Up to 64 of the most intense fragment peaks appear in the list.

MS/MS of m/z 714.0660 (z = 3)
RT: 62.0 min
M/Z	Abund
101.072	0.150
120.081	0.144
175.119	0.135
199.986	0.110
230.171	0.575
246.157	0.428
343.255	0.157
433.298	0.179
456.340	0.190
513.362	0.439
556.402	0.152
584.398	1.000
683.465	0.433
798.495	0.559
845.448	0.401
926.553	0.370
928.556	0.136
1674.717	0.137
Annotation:
175.12  y1
246.16  y2
845.45  y8
343.26  b1
456.34  b2
513.36  b3
584.40  b4
683.47  b5
798.50  b6
926.55  b7
556.40  a4
101.07  imm Q
230.17  whole tag
Call: (tmt)-IIGAVDQIQQTQAGLEAR (0.99)
Modifications: a TMT 6/10/11-plex tag on the N-terminus; Chemical formula: C89[13C]4H159N26[15N]O30; Calculated monoisotopic mass: 2139.1851 Da; Matched intensity: 88%; Bond coverage: 10 of 17; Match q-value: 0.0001; Species: Danio rerio; Measured neutral mass: 2139.176 Da

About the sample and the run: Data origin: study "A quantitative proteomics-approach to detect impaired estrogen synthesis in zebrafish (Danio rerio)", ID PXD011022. The sample originates from Danio rerio. The sample: material: liver; time: 21 days exposure. Peptides were generated by digestion with trypsin. The instrument used was Q Exactive.